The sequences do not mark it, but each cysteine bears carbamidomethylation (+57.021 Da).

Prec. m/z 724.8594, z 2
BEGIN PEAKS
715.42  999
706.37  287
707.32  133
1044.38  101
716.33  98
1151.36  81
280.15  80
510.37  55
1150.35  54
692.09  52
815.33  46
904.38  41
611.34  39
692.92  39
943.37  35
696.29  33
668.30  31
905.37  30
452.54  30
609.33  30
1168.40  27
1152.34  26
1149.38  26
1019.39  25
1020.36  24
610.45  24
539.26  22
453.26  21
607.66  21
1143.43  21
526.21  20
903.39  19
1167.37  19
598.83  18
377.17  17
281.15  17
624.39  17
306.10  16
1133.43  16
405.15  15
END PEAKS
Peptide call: YAAVTQFEATDAR(+6)
Posterior probability: 99%
Modifications: a heavy SILAC label on R13
Theoretical neutral mass: 1447.7039 Da
Error: +0.2 ppm
Explained intensity: 48%
Ions assigned: 306.10 (b3), 405.15 (b4), 539.26 (y5), 607.66 (y11 2+), 668.30 (y6), 715.42 (precursor-H2O 2+), 815.33 (y7), 943.37 (y8), 1044.38 (y9), 1143.43 (y10)

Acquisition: The specimen is from Homo sapiens. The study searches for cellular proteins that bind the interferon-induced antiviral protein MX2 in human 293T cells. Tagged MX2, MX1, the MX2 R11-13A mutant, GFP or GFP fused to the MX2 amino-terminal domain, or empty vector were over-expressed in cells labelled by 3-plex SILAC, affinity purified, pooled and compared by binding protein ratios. Sample conditions: strain: 293T; material: cell lysate; extract: streptavidin affinity purification. Enzyme used for proteolysis: trypsin. The mass spectrometer used for acquisition was LTQ Orbitrap Velos. Fragment tolerance: 0.5 m/z.